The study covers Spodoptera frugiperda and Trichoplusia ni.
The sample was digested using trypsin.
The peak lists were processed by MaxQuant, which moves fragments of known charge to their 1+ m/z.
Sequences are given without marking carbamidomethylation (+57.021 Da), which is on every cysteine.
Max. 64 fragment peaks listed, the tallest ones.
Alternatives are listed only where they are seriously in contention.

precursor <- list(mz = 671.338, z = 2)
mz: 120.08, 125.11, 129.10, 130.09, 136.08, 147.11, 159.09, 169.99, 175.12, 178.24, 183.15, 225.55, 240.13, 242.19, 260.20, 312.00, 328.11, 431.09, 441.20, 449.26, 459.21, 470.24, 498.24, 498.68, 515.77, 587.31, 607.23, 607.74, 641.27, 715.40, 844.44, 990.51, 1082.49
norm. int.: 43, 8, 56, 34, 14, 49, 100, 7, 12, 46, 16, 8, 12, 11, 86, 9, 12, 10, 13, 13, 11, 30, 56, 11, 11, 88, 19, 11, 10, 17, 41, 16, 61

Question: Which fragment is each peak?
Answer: 147.11: y1, 260.20: y2, 587.31: y5, 715.40: y6, 844.44: y7, 515.77: y8^2+, 498.24: b4, 1082.49: b9, 129.10: y1-H2O, 130.09: y1-NH3, 242.19: y2-H2O, 470.24: a4, 328.11: PDD internal, 441.20: PDDL internal, 159.09: immonium W

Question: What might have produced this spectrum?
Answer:
1) (-17.03)-QSLWEKPDDLK (confidence 0.99)